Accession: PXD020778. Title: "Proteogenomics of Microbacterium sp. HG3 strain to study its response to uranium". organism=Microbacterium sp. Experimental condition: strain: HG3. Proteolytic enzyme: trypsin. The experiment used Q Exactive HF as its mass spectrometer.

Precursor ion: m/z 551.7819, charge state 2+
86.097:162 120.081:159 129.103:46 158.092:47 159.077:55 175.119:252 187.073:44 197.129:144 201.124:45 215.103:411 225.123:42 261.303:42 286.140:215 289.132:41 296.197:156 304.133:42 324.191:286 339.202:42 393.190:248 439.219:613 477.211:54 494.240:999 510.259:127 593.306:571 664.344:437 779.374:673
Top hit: [Gln->pyro-Glu]-QLVDAVTSMR
Estimated probability: 99%
Modifications: cyclisation to pyroglutamate on the N-terminus | Chemical formula: C46H79N13O16S | Calculated mass: 1101.5488 Da | Precursor mass error: +0.4 ppm | Matched intensity: 94% | Backbone bonds with an ion: 7 of 9 | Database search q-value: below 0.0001 | Measured neutral mass: 1101.549 Da
Peak annotations:
86.097 → Imm-L/I
158.092 → y1-NH3
159.077 → int. DA-CO
175.119 → y1
187.073 → int. DA
197.129 → a2
201.124 → int. VT
215.103 → int. VD
225.123 → b2
286.140 → int. VDA
289.132 → y2-NH3
296.197 → a3
324.191 → b3
393.190 → y3
439.219 → b4
477.211 → y4-NH3
494.240 → y4
510.259 → b5
593.306 → y5
664.344 → y6
779.374 → y7